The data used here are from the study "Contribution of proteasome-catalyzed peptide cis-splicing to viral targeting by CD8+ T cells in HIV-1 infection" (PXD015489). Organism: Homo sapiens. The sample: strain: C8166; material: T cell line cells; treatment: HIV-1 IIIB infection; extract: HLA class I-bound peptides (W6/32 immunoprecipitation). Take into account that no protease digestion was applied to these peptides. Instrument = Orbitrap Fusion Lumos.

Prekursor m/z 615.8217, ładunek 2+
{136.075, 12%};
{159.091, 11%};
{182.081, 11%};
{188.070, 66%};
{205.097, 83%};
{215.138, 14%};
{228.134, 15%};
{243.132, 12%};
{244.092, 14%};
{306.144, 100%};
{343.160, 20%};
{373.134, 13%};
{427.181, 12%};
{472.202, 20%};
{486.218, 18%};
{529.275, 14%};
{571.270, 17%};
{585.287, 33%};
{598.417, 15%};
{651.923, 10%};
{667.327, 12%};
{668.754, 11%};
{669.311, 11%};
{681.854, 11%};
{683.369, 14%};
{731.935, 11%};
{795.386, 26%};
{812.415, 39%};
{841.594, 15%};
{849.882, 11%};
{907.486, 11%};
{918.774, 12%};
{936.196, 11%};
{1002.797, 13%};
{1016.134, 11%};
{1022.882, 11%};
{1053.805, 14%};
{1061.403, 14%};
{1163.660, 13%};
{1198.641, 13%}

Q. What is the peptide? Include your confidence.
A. IENEVVQITW
Probability: 0.99

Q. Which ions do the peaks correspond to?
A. 159.091 [imm(W)]; 205.097 [y1]; 215.138 [a2]; 228.134 [int(VQ)]; 243.132 [b2]; 244.092 [int(EN)]; 306.144 [y2]; 343.160 [int(NEV)]; 373.134 [int(ENE)]; 472.202 [int(ENEV)]; 486.218 [b4]; 529.275 [y4-H2O]; 585.287 [b5]; 667.327 [b6-NH3]; 795.386 [b7-NH3]; 812.415 [b7]; 907.486 [b8-H2O]

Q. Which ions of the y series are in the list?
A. y1 and y2.

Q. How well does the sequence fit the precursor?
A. We calculate m/z 615.8219, so the error is -0.3 ppm.

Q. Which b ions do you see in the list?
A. b2, b4, b5 and b7.

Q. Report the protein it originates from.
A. 116 kDa U5 small nuclear ribonucleoprotein component (EFTUD2, Q15029), residues 700 to 709.